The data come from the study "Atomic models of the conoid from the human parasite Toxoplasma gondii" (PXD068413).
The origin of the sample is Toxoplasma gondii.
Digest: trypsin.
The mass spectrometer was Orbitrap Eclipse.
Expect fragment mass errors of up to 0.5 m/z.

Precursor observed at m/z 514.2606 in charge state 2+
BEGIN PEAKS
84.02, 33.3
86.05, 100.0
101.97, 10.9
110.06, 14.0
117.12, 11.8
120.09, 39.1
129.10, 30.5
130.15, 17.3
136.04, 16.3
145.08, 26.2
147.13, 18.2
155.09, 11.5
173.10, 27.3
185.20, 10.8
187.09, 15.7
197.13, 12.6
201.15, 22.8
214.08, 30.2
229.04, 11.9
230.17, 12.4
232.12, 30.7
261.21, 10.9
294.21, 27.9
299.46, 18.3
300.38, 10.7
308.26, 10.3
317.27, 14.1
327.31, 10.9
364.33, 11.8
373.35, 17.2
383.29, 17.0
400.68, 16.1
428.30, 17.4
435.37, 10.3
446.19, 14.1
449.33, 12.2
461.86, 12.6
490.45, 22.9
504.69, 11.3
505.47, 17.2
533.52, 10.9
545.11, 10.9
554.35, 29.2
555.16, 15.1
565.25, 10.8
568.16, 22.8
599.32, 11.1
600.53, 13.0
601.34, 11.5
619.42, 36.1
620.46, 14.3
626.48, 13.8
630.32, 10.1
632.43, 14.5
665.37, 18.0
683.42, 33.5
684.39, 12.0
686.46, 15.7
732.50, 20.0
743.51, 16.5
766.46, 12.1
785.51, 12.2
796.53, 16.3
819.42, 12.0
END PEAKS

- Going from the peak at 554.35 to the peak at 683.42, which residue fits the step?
  Observed difference: 129.07. Matching residue: glutamate (E). Residue mass: 129.04.

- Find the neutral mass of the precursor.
  1026.507 Da, from (m/z − 1.00728) × 2.

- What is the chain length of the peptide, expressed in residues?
  Number of residues: 9.

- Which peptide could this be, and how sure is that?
  SGSLEFLM[+15.9949]K 0.99

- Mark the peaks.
  y1 147.13, y2 294.21, y4 554.35, y5 683.42, y6 796.53, b2 145.08, b3 232.12, y1-H2O 129.10, y5-H2O 665.37, b3-H2O 214.08, a2 117.12, precursor-H2O^2 505.47, immonium L/I 86.05, immonium F 120.09, y5 M+1 684.39

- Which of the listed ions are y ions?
  y1, y2, y4, y5 and y6.

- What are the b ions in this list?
  b2 and b3.

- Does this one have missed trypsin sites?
  Zero.